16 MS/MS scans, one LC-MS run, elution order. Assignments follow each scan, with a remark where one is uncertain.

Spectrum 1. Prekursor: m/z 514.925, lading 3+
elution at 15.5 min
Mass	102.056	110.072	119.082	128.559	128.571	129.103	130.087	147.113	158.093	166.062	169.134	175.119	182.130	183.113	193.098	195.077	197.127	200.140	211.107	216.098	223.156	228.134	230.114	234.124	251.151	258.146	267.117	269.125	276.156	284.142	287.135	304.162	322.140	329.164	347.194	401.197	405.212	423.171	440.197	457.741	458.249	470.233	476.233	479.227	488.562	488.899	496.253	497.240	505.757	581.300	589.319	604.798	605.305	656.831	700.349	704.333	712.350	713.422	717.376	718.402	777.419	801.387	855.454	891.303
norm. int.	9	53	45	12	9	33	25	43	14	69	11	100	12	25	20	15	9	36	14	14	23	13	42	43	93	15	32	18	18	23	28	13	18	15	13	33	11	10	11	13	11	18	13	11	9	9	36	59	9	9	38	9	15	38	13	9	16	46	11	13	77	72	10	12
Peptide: TQSQNQHITEVEK as its M+1 isotope
Confidence: 99%
Chemical formula: C63H104N20O25 | Matched intensity: 21% | Protein: Xin actin-binding repeat-containing protein 2 (XIRP2, A4UGR9) | Measured neutral mass: 1541.753 Da (M+1 peak)
Identified fragments:
H immonium	110.072
y1	147.113
b2	230.114
y11²⁺	656.831
y1-H2O	129.103
y1-NH3	130.087
y2	276.156
y12-NH3²⁺	712.350
y10-NH3²⁺ M+1	605.305
y2-H2O	258.146
y6	718.402
y7	855.454
E immonium	102.056
y10-NH3²⁺	604.798

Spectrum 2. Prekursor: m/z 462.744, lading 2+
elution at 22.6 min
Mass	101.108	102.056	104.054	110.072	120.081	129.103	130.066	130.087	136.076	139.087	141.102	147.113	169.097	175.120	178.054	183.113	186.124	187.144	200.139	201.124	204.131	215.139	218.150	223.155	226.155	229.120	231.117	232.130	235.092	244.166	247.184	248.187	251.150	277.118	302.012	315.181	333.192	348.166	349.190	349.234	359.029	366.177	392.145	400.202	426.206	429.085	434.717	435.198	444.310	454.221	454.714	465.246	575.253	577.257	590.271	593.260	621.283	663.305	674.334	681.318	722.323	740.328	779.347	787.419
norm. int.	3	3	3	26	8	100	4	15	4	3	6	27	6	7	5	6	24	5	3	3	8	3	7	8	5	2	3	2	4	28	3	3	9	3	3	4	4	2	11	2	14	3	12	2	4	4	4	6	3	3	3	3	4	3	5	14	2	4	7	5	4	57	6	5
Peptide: HLDVSEPK
Confidence: 99%
Chemical formula: C40H65N11O14 | Matched intensity: 46% | Protein: Obscurin (OBSCN, Q5VST9) | Measured neutral mass: 923.473 Da
Identified fragments:
y1-H2O	129.103
y2	244.166
y1	147.113
H immonium	110.072
y1-NH3	130.087
b2	251.150
a2	223.155
y6	674.334
b6	681.318
y7	787.419
y2-H2O	226.155
b6-H2O	663.305
K immonium	101.108
b3	366.177
b4	465.246
E immonium	102.056
b3-H2O	348.166

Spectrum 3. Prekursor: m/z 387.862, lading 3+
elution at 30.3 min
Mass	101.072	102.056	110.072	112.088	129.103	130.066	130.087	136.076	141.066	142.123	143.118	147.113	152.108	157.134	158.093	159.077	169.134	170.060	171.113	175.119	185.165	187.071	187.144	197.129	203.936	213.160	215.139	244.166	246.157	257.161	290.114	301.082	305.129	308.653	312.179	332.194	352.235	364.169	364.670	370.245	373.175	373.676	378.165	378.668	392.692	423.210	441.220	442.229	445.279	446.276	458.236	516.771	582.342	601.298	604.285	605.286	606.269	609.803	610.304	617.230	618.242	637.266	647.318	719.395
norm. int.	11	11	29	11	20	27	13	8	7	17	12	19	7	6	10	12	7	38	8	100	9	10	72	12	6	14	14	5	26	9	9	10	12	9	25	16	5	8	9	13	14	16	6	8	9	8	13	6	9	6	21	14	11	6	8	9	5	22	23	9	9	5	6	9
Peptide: EGQQHHLGGAK
Confidence: 95%
Chemical formula: C48H76N18O16 | Matched intensity: 21% | Protein: Fibrinogen gamma chain (FGG, P02679) | Measured neutral mass: 1160.564 Da
Identified fragments:
H immonium	110.072
y1-H2O	129.103
y1	147.113
y4	332.194
y10²⁺	516.771
y1-NH3	130.087
a2	159.077
a1	102.056
Q immonium	101.072
y6	582.342
b2	187.071
y3-H2O	257.161
y7	719.395
y5	445.279

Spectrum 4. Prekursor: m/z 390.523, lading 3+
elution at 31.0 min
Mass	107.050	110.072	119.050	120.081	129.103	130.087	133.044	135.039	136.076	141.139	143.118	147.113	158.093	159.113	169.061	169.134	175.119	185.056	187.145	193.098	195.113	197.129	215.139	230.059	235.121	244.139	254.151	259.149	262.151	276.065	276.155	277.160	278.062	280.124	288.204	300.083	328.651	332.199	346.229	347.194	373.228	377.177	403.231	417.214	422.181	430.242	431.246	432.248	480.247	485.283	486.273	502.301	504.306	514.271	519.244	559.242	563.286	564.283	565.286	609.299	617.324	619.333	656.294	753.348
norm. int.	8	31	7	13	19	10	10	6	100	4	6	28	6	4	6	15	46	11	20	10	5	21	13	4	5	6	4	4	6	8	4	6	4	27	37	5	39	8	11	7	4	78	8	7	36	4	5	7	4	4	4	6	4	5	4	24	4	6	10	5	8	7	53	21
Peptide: GYT[Dehydrated]LPPHC[Carbamidomethyl]SR
Confidence: 85%
Chemical formula: C51H76N16O14S | Matched intensity: 62% | Protein: Creatine kinase M-type (CKM, P06732) | Measured neutral mass: 1168.547 Da
Identified fragments:
Y immonium	136.076
y6²⁺	377.177
y5	656.294
y1	175.119
y5²⁺	328.651
y3	422.181
H immonium	110.072
y4²⁺	280.124
y4	559.242
y6	753.348
int. T[Dehydrated]L	197.129
int. T[Dehydrated]L-CO	169.134
a2	193.098
C(cam) immonium	133.044
b4	417.214
y2	262.151
y1-NH3	158.093
y2-H2O	244.139
int. PH	235.121
int. PP	195.113
b5	514.271
a5	486.273

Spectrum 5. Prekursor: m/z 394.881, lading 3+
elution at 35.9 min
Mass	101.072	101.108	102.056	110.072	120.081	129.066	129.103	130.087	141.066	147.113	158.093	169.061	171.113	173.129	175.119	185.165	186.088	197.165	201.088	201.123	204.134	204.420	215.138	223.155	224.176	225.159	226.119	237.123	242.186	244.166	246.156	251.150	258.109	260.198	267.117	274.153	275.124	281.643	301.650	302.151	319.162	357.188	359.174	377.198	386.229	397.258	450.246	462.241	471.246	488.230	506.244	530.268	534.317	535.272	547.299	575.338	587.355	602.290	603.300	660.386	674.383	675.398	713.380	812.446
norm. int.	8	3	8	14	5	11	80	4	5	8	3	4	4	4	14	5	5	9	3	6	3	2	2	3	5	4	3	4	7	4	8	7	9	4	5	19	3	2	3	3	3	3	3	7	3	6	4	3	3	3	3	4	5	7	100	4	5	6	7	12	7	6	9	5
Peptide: unassigned
Measured neutral mass: 1181.621 Da

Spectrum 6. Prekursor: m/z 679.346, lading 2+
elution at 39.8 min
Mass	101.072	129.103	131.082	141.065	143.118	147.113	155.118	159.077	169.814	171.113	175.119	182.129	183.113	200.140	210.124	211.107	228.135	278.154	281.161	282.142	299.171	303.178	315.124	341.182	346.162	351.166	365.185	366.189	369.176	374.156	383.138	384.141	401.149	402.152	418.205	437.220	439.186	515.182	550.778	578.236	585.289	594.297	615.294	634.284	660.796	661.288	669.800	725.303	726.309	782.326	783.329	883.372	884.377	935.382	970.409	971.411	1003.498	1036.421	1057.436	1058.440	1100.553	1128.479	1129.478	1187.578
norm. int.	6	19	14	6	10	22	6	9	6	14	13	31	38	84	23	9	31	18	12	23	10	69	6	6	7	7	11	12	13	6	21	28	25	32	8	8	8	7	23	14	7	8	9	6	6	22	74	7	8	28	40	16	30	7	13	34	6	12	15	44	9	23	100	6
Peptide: AVSPTETKPTPTE
Confidence: 65%
Measured neutral mass: 1356.677 Da
Identified fragments:
y10²⁺	550.778
b2	171.113
a2	143.118
y10	1100.553
y11²⁺	594.297
b6	585.289
y3	346.162
y9	1003.498
y11	1187.578

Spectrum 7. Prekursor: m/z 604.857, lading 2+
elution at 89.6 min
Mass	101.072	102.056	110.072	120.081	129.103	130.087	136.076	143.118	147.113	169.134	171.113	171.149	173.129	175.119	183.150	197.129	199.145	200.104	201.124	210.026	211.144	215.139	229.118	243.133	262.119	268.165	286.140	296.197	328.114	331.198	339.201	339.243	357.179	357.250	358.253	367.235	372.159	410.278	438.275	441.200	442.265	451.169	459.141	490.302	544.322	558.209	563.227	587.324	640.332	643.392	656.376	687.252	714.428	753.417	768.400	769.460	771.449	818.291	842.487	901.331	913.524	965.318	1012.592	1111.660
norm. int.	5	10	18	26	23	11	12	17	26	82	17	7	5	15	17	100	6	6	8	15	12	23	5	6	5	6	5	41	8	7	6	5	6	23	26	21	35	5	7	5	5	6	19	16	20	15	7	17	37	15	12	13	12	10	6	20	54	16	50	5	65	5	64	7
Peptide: PVVAAGAVGLAQR
Confidence: 99%
Chemical formula: C53H93N17O15 | Matched intensity: 52% | Protein: Medium-chain specific acyl-CoA dehydrogenase, mitochondrial (ACADM, P11310) | Measured neutral mass: 1207.699 Da
Identified fragments:
b2	197.129
a2	169.134
y10	913.524
y11	1012.592
y8	771.449
y9	842.487
b3	296.197
b4	367.235
y5	544.322
int. VA-CO	143.118
int. VA	171.113
y1	175.119
y6	643.392
y7	714.428
b5	438.275
y12	1111.660
int. VV-CO	171.149
int. VV	199.145
int. AQ	200.104
a5	410.278
Q immonium	101.072

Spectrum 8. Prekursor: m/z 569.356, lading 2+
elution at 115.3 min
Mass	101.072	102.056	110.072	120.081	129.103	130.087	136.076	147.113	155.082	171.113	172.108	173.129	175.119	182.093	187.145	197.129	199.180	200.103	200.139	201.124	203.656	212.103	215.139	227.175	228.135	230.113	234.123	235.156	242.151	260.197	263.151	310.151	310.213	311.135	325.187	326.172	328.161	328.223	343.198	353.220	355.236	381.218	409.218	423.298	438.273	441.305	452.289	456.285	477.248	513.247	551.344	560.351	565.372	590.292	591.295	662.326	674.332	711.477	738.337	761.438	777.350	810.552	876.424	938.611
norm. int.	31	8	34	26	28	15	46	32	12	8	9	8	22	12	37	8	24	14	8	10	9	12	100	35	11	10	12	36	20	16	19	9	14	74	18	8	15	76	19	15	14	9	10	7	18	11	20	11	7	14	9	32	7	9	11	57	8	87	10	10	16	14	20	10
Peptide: QAQVPLAAVIK
Confidence: 99%
Chemical formula: C52H92N14O14 | Matched intensity: 41% | Protein: Protein transport protein Sec24C (SEC24C, P53992) | Measured neutral mass: 1136.697 Da
Identified fragments:
y7	711.477
b3-NH3	311.135
y1	147.113
parent-H2O²⁺	560.351
a1	101.072
y1-H2O	129.103
int. PLAAV	452.289
int. AAV	242.151
int. QVP	325.187
int. QVPL	438.273
y2	260.197
int. PLAA	353.220
y1-NH3	130.087
b3	328.161
b2	200.103
int. VPL	310.213
int. LAAV	355.236
y8	810.552
b2-H2O	182.093
y9	938.611
b8-H2O	761.438
b4-H2O	409.218
b3-H2O	310.151
a2	172.108
int. PLAAVI	565.372

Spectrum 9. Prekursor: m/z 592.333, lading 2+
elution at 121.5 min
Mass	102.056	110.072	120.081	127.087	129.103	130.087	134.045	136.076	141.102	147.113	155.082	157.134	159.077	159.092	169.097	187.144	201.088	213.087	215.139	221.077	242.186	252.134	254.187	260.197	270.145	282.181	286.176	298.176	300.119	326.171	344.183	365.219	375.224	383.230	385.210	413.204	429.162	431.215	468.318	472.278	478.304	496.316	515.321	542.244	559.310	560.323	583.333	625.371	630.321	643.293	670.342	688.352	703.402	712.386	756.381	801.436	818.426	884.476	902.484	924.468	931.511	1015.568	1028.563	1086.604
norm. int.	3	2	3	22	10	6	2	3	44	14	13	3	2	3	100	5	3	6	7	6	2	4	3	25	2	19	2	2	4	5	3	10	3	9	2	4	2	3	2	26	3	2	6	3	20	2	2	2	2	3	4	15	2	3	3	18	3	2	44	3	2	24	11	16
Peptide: PAITLESPDIK
Confidence: 99%
Chemical formula: C53H90N12O18 | Matched intensity: 81% | Protein: NADH-cytochrome b5 reductase 3 (CYB5R3, P00387) | Measured neutral mass: 1182.651 Da
Identified fragments:
b2	169.097
y8	902.484
a2	141.102
y4	472.278
y2	260.197
y9	1015.568
y5	559.310
b3	282.181
y7	801.436
y10	1086.604
y6	688.352
y1	147.113
b4-H2O	365.219
y1-H2O	129.103
b4	383.230
int. IT	215.139
y1-NH3	130.087
int. PD	213.087
int. PDI	326.171
int. IT-CO	187.144
int. SPD	300.119
int. SPDI	413.204
y6-H2O	670.342
b9	924.468
b5-H2O	478.304
int. TLES	431.215
b7	712.386
int. TLE	344.183
y3	375.224
a3	254.187
E immonium	102.056
b5	496.316
y8-H2O	884.476
y2-H2O	242.186
int. ESPD	429.162
int. AIT	286.176
a5	468.318

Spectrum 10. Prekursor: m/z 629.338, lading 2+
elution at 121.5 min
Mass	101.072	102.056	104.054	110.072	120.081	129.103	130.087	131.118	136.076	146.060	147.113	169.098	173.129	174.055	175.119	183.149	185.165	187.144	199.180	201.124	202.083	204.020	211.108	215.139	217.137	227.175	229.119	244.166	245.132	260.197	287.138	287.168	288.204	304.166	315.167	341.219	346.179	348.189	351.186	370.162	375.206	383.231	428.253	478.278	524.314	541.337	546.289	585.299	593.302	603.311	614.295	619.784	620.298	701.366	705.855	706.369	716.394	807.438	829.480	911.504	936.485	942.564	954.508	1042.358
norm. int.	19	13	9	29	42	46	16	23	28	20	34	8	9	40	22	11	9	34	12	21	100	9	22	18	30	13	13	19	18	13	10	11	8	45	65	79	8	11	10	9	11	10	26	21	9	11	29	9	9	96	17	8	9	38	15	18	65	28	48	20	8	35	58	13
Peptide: LW[Trp->Kynurenin]FTLDHPPK
Confidence: 85%
Chemical formula: C61H88N14O15 | Matched intensity: 27% | Protein: NADH-cytochrome b5 reductase 1 (CYB5R1, Q9UHQ9) | Measured neutral mass: 1256.661 Da
Identified fragments:
y3	341.219
y8	954.508
y1-H2O	129.103
b2	304.166
F immonium	120.081
y1	147.113
H immonium	110.072
y7	807.438
y4	478.278
y2	244.166
y1-NH3	130.087
y5	593.302

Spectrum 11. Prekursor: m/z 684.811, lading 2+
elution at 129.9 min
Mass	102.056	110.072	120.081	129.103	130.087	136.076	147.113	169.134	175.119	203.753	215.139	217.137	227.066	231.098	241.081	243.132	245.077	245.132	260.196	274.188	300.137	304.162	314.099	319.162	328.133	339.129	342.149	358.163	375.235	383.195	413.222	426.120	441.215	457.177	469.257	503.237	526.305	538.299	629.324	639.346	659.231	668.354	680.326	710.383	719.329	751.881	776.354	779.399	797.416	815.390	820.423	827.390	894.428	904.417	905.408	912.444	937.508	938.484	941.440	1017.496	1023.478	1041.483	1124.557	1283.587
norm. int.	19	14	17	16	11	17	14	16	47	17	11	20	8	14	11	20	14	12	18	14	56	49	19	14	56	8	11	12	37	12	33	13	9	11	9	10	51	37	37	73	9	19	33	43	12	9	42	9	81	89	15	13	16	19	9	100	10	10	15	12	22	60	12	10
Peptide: C[Pyro-carbamidomethyl]AIEDSATYTVR
Confidence: 70%
Measured neutral mass: 1367.607 Da
Identified fragments:
y8	912.444
y7	797.416
y5	639.346
y9	1041.483
a3	300.137
b3	328.133
y1	175.119
y6	710.383
y4	538.299
y3	375.235
y9-H2O	1023.478
int. IE	243.132
E immonium	102.056
Y immonium	136.076
y8-H2O	894.428
int. ED	245.077
y2	274.188
int. IED	358.163
b4	457.177
int. IE-CO	215.139
y7-H2O	779.399
b6	659.231
int. ED-H2O	227.066

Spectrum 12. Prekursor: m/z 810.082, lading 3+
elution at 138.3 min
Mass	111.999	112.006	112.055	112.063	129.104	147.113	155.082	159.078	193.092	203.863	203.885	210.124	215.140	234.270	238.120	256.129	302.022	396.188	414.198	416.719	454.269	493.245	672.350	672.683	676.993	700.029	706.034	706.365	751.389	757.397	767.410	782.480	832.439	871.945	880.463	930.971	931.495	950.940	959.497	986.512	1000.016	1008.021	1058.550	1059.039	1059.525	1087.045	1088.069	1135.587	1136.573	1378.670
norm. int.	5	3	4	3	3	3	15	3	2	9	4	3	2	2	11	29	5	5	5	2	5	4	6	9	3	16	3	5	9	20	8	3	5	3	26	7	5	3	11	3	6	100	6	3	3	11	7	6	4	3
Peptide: ASPGTPGTPELRPTFSPAFSRPSA
Confidence: 90%
Chemical formula: C108H166N30O34 | Matched intensity: 67% | Protein: LIM domain-binding protein 3 (LDB3, O75112) | Measured neutral mass: 2427.224 Da
Identified fragments:
y19²⁺	1008.021
b3	256.129
y16²⁺	880.463
y22³⁺	757.397
int. PG	155.082
y18²⁺	959.497
y21²⁺	1087.045
b3-H2O	238.120
y14²⁺	767.410
y17²⁺	930.971
b20²⁺	1000.016
y22²⁺	1135.587
y20²⁺	1058.550
b5-H2O	396.188
y8	832.439
b5	414.198
b6-H2O	493.245
b2	159.078
y16-NH3²⁺	871.945
y8²⁺	416.719

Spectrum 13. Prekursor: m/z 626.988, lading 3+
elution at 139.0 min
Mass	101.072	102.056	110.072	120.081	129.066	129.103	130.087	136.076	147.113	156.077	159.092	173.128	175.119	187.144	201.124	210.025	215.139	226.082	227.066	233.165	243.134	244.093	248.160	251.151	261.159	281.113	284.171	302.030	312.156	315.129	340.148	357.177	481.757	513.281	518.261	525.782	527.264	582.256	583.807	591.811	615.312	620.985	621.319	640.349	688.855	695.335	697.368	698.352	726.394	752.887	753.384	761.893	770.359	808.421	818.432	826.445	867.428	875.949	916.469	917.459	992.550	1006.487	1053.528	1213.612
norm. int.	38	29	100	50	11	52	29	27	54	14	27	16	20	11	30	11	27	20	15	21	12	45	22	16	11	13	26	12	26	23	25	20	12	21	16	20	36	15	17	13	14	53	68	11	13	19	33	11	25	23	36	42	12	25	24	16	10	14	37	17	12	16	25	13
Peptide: QDIENILHW[Trp->Kynurenin]NVTQHK
Confidence: 90%
Chemical formula: C82H127N25O26 | Matched intensity: 74% | Protein: Cytoplasmic aconitate hydratase (ACO1, P21399) | Measured neutral mass: 1877.942 Da
Identified fragments:
H immonium	110.072
parent-NH3³⁺	621.319
y1	147.113
parent-H2O³⁺	620.985
y1-H2O	129.103
b2	244.093
y12²⁺	761.893
a1	101.072
y7	916.469
y12-NH3²⁺	753.384
y8²⁺	527.264
y11²⁺	697.368
int. VT	201.124
y1-NH3	130.087
E immonium	102.056
W immonium	159.092
int. IE-CO	215.139
y2	284.171
y8	1053.528
b3-NH3	340.148
b7-H2O	808.421
y6	726.394
y13²⁺	818.432
y12-H2O²⁺	752.887
y4	513.281
b3	357.177
b2-H2O	226.082
b6-H2O	695.335
y9²⁺	583.807
y8-H2O²⁺	518.261
int. LH	251.151
b7	826.445
int. VT-CO	173.128
b5-H2O	582.256
b2-NH3	227.066
y14²⁺	875.949
y11-NH3²⁺	688.855
int. IE	243.134
y10²⁺	640.349
y14-NH3²⁺	867.428

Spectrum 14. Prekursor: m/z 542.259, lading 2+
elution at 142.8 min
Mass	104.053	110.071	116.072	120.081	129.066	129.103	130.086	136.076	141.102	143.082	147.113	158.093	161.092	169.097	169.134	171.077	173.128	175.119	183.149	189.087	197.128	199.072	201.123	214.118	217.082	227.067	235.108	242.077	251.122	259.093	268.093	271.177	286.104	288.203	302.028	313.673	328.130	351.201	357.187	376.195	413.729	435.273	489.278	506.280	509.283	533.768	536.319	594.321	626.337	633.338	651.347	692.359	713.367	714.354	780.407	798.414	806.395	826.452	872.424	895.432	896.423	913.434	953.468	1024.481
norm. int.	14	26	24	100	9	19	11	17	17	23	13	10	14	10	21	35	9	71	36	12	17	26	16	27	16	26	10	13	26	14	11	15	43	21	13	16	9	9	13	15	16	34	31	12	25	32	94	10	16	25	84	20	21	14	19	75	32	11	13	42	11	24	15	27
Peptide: STD[Dehydrated]FDTFLR
Confidence: 80%
Measured neutral mass: 1082.503 Da
Identified fragments:
F immonium	120.081
y4	536.319
y5	651.347
y6	798.414
y1	175.119
b3	286.104
y7	895.432
b2-H2O	171.077
y3	435.273
int. TD[Dehydrated]	199.072
y5-H2O	633.338
y2	288.203
y6-H2O	780.407
int. DT	217.082
y2-NH3	271.177
a2	161.092
b2	189.087
b3-H2O	268.093
y1-NH3	158.093

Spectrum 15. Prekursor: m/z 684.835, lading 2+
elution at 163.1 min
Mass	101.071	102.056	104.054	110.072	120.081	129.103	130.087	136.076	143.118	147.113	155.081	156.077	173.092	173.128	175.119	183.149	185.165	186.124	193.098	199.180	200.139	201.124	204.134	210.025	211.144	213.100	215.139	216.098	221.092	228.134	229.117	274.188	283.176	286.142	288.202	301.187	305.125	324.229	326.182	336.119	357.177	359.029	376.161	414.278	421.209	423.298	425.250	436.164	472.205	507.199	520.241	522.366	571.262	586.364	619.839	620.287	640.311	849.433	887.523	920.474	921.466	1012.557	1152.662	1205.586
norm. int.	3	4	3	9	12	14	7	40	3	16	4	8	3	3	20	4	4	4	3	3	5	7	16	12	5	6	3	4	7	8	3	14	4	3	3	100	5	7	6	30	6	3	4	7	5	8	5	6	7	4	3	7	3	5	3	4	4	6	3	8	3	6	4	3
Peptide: YGDLANW[Trp->Kynurenin]MIPGK
Confidence: 85%
Chemical formula: C62H93N15O18S | Matched intensity: 59% | Measured neutral mass: 1367.655 Da
Identified fragments:
y3	301.187
Y immonium	136.076
b3	336.119
y1	147.113
y2	204.134
y1-H2O	129.103
y8	920.474
y1-NH3	130.087
int. DL-CO	201.124
b2	221.092
y7	849.433
int. GDLA	357.177
int. NW[Trp->Kynurenin]M	436.164
int. NW[Trp->Kynurenin]	305.125
int. IP	211.144
y3-H2O	283.176
int. IP-CO	183.149
int. ANW[Trp->Kynurenin]M	507.199
y2-H2O	186.124
int. PG	155.081
int. ANW[Trp->Kynurenin]	376.161
int. DL	229.117
M immonium	104.054
a2	193.098
b5	520.241
int. GDL	286.142

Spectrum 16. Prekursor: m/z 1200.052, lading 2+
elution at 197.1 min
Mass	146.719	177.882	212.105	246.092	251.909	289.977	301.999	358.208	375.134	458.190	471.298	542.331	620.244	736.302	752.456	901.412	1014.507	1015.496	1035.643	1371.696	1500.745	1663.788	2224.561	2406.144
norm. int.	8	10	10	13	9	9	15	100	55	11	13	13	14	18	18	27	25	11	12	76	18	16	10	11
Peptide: MNEVDFYEPFMDEPIAIPNK
Confidence: 90%
Chemical formula: C109H159N23O34S2 | Matched intensity: 72% | Protein: Calsequestrin-2 (CASQ2, O14958) | Measured neutral mass: 2398.089 Da
Identified fragments:
y3	358.208
y12	1371.696
b3	375.134
y7	752.456
b6	736.302
y13	1500.745
y14	1663.788
int. PFMDE	620.244
b2	246.092
y5	542.331
y4	471.298
int. NEVD	458.190
int. PN	212.105

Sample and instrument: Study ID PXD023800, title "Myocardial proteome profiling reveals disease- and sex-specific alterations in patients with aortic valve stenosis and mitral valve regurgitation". The biological material was derived from Homo sapiens. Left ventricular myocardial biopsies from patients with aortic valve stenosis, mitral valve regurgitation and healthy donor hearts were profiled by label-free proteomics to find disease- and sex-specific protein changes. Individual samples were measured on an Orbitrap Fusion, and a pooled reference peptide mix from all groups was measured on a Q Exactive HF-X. SDS lysis, bead homogenisation, SP3 clean-up, trypsin/LysC digestion, StageTips; pooled peptide reference; nanoLC C18 200-min gradient; Q Exactive HF-X Top20 DDA (reference) or Orbitrap Fusion (individual samples); label-free. Sample details: run type: pooled QC; method: Q Exactive HF-X, label-free data-dependent acquisition, unfractionated. Protein digestion was performed with trypsin. The spectra were recorded with HCD fragmentation.